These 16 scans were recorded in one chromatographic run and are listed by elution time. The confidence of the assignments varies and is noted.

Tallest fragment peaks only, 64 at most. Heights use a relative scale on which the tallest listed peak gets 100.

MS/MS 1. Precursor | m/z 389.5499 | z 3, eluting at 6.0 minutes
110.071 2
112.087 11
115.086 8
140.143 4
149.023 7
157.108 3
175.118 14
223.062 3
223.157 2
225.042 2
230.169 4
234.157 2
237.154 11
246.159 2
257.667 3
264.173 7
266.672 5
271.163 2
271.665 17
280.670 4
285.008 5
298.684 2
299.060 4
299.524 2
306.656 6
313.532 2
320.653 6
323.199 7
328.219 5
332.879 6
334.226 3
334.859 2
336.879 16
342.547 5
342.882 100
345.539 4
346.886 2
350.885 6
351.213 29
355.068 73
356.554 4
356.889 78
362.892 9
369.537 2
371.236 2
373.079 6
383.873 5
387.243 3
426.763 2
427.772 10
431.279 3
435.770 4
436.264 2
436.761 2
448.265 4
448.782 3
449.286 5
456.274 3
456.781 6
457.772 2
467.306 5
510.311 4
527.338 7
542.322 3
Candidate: no confident match

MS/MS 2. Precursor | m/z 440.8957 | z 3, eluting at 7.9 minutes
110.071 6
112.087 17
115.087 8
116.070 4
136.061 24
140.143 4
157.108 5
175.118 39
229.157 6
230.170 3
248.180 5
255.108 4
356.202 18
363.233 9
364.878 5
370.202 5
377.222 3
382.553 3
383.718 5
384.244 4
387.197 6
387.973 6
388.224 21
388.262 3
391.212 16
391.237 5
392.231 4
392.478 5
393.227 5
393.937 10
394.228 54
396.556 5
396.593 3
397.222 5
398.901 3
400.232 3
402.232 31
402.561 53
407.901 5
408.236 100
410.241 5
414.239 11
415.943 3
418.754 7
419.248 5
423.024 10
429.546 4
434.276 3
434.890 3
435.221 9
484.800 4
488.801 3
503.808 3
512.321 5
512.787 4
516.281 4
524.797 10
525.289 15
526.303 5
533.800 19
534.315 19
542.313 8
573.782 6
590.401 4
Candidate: [+229.1629]-ARPGRS[+79.9663]PDR
Chance of being right: 50%
Competing matches: none
Fragment ions:
mz,ion
112.087,imm(R-NH3)
157.108,y(1)-H2O
175.118,y(1)
229.157,b(2)^2
230.170,intact tag
384.244,b(5)^2
387.197,y(3)
408.236,precursor-H3PO4^3
418.754,b(6)-H3PO4^2
434.890,precursor-H2O^3
435.221,precursor-NH3^3
524.797,b(8)-H3PO4^2
573.782,b(8)^2

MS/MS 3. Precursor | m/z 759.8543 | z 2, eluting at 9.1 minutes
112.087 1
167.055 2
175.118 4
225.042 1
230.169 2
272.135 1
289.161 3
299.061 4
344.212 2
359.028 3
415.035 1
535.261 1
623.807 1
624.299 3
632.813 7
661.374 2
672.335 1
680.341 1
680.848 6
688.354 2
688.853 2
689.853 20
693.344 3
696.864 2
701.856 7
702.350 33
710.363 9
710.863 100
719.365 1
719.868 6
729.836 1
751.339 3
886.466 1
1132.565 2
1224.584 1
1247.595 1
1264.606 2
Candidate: [+229.1629]-NSQGNRYT[+79.9663]NR
Chance of being right: 60%
Competing matches: none
Fragment ions:
mz,ion
112.087,imm(R-NH3)
175.118,y(1)
230.169,intact tag
272.135,y(2)-NH3
289.161,y(2)
344.212,b(1)
535.261,y(4)-H3PO4
623.807,b(9)-H3PO4^2
710.863,precursor-H3PO4^2
751.339,precursor-NH3^2
886.466,b(6)
1132.565,b(8)-H3PO4

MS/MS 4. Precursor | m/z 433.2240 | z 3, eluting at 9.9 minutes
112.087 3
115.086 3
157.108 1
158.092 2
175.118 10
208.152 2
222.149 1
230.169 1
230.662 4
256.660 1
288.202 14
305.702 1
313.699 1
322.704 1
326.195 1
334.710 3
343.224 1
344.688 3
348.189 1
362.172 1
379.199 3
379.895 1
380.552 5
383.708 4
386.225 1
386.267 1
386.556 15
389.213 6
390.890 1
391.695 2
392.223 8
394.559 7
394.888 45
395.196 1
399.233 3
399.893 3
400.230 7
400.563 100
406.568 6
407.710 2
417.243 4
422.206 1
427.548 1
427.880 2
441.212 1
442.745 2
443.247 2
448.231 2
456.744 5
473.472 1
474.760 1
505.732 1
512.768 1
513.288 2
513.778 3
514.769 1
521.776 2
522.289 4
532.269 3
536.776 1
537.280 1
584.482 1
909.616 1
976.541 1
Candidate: [+229.1629]-ILT[+79.9663]EDEIR
Chance of being right: 40%
Competing matches: none
Fragment ions:
mz,ion
112.087,imm(R-NH3)
157.108,y(1)-H2O
158.092,y(1)-NH3
175.118,y(1)
230.169,intact tag
288.202,y(2)
399.233,y(3)-H2O
400.563,precursor-H3PO4^3
417.243,y(3)
427.548,precursor-NH3^3
532.269,y(4)

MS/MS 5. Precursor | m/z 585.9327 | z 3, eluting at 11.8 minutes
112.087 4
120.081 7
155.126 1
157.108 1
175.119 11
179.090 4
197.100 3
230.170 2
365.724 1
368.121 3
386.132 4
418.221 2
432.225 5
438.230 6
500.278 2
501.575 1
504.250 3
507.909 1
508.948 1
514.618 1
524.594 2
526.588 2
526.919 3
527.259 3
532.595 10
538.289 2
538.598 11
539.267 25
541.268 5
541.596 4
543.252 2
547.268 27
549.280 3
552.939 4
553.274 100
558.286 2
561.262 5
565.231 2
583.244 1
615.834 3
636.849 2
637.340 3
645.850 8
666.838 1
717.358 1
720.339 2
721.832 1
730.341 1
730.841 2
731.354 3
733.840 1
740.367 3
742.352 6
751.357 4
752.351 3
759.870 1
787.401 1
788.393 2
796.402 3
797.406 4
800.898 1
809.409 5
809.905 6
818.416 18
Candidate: none found

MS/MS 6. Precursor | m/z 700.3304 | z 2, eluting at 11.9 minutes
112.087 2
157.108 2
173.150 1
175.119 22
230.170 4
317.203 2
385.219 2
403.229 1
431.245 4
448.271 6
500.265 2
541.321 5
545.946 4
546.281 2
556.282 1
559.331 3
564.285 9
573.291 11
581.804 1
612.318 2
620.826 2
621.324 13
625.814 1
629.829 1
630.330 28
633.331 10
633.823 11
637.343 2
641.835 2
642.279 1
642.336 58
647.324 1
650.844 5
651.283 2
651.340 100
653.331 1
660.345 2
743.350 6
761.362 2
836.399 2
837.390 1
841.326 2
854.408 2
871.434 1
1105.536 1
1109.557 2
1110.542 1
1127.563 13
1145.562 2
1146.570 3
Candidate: [+229.1629]-SNS[+79.9663]QDRLDR
Chance of being right: 90%
Competing matches: none
Modifications: a TMT 6/10/11-plex tag on the N-terminus and phosphorylation on S3; Monoisotopic mass: 1398.6456 Da; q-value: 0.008; Species: Danio rerio
Fragment ions:
mz,ion
112.087,imm(R-NH3)
157.108,y(1)-H2O
175.119,y(1)
230.170,intact tag
317.203,b(1)
385.219,y(3)-H2O
403.229,y(3)
431.245,b(2)
500.265,b(3)-H3PO4
541.321,y(4)-H2O
559.331,y(4)
564.285,b(8)-H3PO4^2
651.340,precursor-H3PO4^2
743.350,b(5)-H3PO4
841.326,b(5)
871.434,y(7)-H3PO4
1127.563,b(8)-H3PO4

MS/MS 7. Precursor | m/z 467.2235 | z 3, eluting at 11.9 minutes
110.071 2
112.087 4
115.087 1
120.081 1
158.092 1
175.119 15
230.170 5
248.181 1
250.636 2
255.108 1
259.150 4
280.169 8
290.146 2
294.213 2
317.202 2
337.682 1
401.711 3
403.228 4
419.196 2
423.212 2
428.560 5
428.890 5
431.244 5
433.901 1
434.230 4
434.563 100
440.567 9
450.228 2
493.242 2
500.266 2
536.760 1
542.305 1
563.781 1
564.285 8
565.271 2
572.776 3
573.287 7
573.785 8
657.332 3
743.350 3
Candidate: [+229.1629]-SNS[+79.9663]QDRLDR
Chance of being right: 99%
Competing matches: none
Modifications: a TMT 6/10/11-plex tag on the N-terminus and phosphorylation on S3; Monoisotopic mass: 1398.6456 Da; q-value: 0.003; Species: Danio rerio
Fragment ions:
mz,ion
112.087,imm(R-NH3)
158.092,y(1)-NH3
175.119,y(1)
230.170,intact tag
280.169,y(4)^2
290.146,y(2)
317.202,b(1)
337.682,y(5)^2
401.711,y(6)^2
403.228,y(3)
431.244,b(2)
434.563,precursor-H3PO4^3
450.228,b(6)-H3PO4^2
493.242,y(8)-H3PO4^2
500.266,b(3)-H3PO4
542.305,y(4)-NH3
564.285,b(8)-H3PO4^2
657.332,y(5)-NH3
743.350,b(5)-H3PO4

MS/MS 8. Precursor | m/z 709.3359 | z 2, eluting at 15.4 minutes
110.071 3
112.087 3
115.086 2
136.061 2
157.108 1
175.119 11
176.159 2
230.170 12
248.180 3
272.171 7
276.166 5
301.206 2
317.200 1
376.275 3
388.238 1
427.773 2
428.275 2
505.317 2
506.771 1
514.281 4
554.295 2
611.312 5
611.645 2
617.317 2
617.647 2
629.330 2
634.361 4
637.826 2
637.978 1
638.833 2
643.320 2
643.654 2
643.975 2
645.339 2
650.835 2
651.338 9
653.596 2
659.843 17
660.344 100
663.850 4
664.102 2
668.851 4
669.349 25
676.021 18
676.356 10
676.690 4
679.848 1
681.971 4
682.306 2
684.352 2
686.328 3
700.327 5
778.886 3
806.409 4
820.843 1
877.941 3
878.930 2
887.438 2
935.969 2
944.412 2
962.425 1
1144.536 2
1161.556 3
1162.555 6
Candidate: [+229.1629]-GTGS[+79.9663]GDEEK[+229.1629]
Chance of being right: 65%
Competing matches: none
Fragment ions:
mz,ion
230.170,intact tag
376.275,y(1)
388.238,b(2)
505.317,y(2)
514.281,b(4)-H3PO4
634.361,y(3)
660.344,precursor-H3PO4^2
686.328,b(6)-H3PO4
700.327,precursor-H2O^2
806.409,y(5)
944.412,b(8)-H3PO4

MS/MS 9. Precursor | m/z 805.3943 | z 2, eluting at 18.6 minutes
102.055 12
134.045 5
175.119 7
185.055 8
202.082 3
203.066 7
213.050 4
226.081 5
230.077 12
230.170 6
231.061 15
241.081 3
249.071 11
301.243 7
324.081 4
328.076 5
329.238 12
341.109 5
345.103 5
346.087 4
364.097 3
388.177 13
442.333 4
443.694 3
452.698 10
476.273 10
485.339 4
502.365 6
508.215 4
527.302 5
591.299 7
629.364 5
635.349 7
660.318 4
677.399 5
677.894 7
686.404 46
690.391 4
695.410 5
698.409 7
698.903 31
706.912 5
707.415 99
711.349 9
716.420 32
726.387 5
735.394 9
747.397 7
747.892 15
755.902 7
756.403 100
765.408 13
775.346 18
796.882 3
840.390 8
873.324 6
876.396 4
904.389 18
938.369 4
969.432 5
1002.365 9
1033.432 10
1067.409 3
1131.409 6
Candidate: [+229.1629]-VRS[+79.9663]RS[+79.9663]PISYR
Chance of being right: 35%
Competing matches: none
Fragment ions:
mz,ion
175.119,y(1)
230.170,intact tag
301.243,a(1)
329.238,b(1)
485.339,b(2)
635.349,y(5)
756.403,precursor-H3PO4^2
796.882,precursor-NH3^2

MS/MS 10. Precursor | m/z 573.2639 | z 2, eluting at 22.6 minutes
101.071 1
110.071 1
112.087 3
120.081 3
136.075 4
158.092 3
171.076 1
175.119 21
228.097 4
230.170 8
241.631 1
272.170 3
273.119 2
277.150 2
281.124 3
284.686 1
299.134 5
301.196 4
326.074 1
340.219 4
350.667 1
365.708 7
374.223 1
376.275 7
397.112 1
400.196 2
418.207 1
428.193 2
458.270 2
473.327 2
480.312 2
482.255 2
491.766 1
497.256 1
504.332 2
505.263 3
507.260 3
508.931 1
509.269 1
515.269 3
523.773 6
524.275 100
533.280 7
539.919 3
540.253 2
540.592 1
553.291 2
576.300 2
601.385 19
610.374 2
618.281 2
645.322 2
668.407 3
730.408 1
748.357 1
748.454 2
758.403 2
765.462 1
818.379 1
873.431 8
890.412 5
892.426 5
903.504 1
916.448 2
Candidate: [+229.1629]-GSMAS[+79.9663]LDR
Chance of being right: 85%
Competing matches: none
Modifications: a TMT 6/10/11-plex tag on the N-terminus and phosphorylation on S5; Monoisotopic mass: 1144.5151 Da; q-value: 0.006; Species: Danio rerio
Fragment ions:
mz,ion
112.087,imm(R-NH3)
158.092,y(1)-NH3
175.119,y(1)
230.170,intact tag
273.119,y(2)-NH3
374.223,b(2)
505.263,b(3)
524.275,precursor-H3PO4^2
576.300,b(4)
645.322,b(5)-H3PO4
758.403,b(6)-H3PO4
873.431,b(7)-H3PO4

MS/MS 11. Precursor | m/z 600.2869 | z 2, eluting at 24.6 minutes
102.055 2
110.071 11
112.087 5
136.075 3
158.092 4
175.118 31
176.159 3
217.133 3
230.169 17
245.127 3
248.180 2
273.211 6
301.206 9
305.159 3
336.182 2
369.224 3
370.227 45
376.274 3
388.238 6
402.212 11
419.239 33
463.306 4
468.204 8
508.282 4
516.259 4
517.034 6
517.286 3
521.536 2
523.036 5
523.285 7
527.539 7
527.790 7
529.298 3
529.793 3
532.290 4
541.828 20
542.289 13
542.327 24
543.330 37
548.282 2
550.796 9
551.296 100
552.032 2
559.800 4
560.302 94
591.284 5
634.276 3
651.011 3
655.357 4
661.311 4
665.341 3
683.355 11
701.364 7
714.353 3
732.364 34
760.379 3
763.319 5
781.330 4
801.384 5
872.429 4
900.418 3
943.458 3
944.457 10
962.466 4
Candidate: [+229.1629]-AS[+79.9663]PSEPFR
Chance of being right: 80%
Competing matches: none
Fragment ions:
mz,ion
102.055,imm(E)
112.087,imm(R-NH3)
158.092,y(1)-NH3
175.118,y(1)
217.133,int. PF-CO
230.169,intact tag
245.127,int. PF
273.211,a(1)
301.206,b(1)
305.159,y(2)-NH3
370.227,b(2)-H3PO4
402.212,y(3)-NH3
419.239,y(3)
468.204,b(2)
548.282,y(4)
551.296,precursor-H3PO4^2
591.284,precursor-H2O^2
634.276,b(4)-H2O
683.355,b(5)-H3PO4
714.353,y(6)-H2O
732.364,y(6)
763.319,b(5)-H2O
781.330,b(5)
801.384,y(7)-H3PO4

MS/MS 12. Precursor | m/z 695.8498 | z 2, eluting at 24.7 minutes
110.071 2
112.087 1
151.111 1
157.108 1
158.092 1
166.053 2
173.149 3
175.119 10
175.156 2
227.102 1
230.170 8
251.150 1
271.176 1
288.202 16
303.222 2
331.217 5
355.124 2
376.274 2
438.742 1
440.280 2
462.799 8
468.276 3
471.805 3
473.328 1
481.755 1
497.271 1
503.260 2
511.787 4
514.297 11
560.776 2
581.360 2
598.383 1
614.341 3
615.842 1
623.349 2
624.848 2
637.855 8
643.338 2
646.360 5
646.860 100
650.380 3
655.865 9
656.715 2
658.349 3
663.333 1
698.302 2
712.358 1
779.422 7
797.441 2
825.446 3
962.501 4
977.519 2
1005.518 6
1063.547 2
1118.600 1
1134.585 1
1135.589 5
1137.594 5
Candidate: [+229.1629]-THLS[+79.9663]EPELR
Chance of being right: 99%
Competing matches: none
Modifications: a TMT 6/10/11-plex tag on the N-terminus and phosphorylation on S4; Monoisotopic mass: 1389.6856 Da; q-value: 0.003; Species: Danio rerio
Fragment ions:
mz,ion
110.071,imm(H)
112.087,imm(R-NH3)
157.108,y(1)-H2O
158.092,y(1)-NH3
175.119,y(1)
227.102,int. EP
230.170,intact tag
251.150,int. HL
271.176,y(2)-NH3
288.202,y(2)
303.222,a(1)
331.217,b(1)
438.742,b(6)-H3PO4^2
440.280,a(2)
468.276,b(2)
481.755,y(8)-H3PO4^2
497.271,y(4)-NH3
503.260,b(7)-H3PO4^2
514.297,y(4)
581.360,b(3)
643.338,y(5)
646.860,precursor-H3PO4^2
650.380,b(4)-H3PO4
712.358,y(6)-H3PO4
779.422,b(5)-H3PO4
825.446,y(7)-H3PO4
962.501,y(8)-H3PO4
1005.518,b(7)-H3PO4
1118.600,b(8)-H3PO4

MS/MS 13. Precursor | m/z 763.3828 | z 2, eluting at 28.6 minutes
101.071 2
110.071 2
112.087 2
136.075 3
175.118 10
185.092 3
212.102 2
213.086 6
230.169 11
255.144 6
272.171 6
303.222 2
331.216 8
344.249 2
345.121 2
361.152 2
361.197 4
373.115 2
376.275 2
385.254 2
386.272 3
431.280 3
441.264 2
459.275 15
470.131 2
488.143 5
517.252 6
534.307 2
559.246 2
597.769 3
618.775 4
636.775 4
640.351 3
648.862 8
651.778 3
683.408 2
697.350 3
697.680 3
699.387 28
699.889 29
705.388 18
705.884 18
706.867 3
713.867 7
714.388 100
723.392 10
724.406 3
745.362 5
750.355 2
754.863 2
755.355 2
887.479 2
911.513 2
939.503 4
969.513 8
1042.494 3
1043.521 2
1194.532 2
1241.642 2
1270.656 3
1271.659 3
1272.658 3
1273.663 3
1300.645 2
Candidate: [+229.1629]-TQPPAYS[+79.9663]SLPR
Chance of being right: 45%
Competing matches: [+229.1629]-TQPPAYSS[+79.9663]LPR [35%]
Localization is not certain.
Species: Danio rerio
Fragment ions (top candidate):
mz,ion
101.071,imm(Q)
112.087,imm(R-NH3)
136.075,imm(Y)
175.118,y(1)
230.169,intact tag
255.144,y(2)-NH3
272.171,y(2)
303.222,a(1)
331.216,b(1)
385.254,y(3)
431.280,a(2)
441.264,b(2)-H2O
459.275,b(2)
714.388,precursor-H3PO4^2
754.863,precursor-NH3^2
887.479,b(6)
969.513,y(9)-H3PO4

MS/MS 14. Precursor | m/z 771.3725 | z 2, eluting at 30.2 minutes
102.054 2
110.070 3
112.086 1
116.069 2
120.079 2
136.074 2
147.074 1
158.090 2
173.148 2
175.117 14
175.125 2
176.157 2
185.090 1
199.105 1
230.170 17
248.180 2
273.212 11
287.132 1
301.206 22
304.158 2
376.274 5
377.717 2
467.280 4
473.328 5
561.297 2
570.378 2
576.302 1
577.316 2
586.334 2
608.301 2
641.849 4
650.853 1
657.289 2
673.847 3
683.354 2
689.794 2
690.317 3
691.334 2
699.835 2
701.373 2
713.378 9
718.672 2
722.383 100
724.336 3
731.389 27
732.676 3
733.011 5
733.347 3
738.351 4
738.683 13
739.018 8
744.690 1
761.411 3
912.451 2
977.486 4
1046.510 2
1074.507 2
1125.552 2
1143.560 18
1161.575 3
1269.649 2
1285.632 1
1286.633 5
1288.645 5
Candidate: [+229.1629]-APS[+79.9663]SESLSGLER
Chance of being right: 90%
Competing matches: none
Modifications: a TMT 6/10/11-plex tag on the N-terminus and phosphorylation on S3; Monoisotopic mass: 1540.7337 Da; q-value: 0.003; Species: Danio rerio
Fragment ions:
mz,ion
102.054,imm(E)
112.086,imm(R-NH3)
158.090,y(1)-NH3
175.117,y(1)
230.170,intact tag
273.212,a(1)
287.132,y(2)-NH3
301.206,b(1)
304.158,y(2)
467.280,b(3)-H3PO4
561.297,y(5)
683.354,b(5)-H3PO4
722.383,precursor-H3PO4^2
761.411,y(7)
977.486,y(9)
1046.510,y(10)-H3PO4
1143.560,y(11)-H3PO4
1269.649,b(11)-H3PO4

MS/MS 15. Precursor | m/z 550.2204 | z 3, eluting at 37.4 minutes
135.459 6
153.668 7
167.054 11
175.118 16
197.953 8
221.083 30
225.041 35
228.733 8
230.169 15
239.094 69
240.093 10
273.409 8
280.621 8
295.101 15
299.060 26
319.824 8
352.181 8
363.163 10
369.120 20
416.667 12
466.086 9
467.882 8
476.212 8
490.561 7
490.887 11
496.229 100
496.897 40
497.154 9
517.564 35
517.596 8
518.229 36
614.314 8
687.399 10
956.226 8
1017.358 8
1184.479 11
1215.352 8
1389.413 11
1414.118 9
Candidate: unknown

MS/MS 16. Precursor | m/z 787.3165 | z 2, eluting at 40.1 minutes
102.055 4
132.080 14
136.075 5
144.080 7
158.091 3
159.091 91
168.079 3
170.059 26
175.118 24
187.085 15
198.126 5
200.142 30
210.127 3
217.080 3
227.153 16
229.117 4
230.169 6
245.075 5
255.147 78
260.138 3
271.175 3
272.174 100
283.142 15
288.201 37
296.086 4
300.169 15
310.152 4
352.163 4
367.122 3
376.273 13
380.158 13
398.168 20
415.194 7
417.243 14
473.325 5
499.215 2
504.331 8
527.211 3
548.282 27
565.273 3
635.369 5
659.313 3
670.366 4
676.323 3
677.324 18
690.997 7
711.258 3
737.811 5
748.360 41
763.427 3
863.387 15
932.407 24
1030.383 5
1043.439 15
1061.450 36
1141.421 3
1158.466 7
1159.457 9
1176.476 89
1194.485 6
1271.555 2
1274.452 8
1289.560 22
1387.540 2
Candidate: not identified

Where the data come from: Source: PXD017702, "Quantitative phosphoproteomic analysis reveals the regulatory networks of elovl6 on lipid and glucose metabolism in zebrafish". Sample species: Danio rerio. Conditions of this sample: material: liver; extract: IMAC phosphopeptide enrichment; tmt mix: wild type and elovl6 knockout livers. Enzyme: trypsin. Acquisition: HCD on Q Exactive Plus.